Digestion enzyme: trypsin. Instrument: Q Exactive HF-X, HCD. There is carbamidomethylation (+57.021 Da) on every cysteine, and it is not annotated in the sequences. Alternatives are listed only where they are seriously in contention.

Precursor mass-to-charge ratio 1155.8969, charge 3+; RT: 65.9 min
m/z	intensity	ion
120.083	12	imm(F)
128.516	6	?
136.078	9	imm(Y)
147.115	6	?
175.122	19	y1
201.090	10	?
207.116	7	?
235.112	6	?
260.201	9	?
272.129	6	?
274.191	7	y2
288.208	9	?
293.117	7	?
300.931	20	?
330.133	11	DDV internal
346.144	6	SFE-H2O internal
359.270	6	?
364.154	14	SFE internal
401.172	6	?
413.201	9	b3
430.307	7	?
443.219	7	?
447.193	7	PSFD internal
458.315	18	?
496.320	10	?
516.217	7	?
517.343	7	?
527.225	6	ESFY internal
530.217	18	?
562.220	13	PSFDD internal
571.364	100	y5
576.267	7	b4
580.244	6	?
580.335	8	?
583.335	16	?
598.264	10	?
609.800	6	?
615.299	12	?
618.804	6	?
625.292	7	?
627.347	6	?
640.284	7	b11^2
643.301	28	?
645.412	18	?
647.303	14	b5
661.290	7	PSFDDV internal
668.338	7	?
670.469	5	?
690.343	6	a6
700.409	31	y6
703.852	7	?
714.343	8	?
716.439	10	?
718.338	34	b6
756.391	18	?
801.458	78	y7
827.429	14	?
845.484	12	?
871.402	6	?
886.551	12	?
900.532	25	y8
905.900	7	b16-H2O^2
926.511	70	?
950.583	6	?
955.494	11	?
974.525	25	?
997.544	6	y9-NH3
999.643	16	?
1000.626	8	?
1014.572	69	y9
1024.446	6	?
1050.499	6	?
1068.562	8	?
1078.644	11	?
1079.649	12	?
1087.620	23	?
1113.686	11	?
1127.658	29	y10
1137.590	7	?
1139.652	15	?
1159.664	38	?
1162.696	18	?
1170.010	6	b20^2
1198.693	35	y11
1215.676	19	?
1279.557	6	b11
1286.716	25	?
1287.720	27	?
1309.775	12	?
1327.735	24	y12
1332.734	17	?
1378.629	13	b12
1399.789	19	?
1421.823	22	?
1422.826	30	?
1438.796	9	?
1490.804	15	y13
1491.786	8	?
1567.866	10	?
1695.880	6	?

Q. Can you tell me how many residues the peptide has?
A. A total of 30 residues.

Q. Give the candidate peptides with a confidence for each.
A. FQHYAAPSFDDVSFESFYEALNVTEPSLVR
Confidence: near certain
Another precursor seems to contribute: VTNDNAQEEFYLTDVIGILR (2+, m/z 1155.60): y2 288.208, y4 458.315, y6 670.469, y8 886.551, y10 1162.696, y11 1309.775, y13 1567.866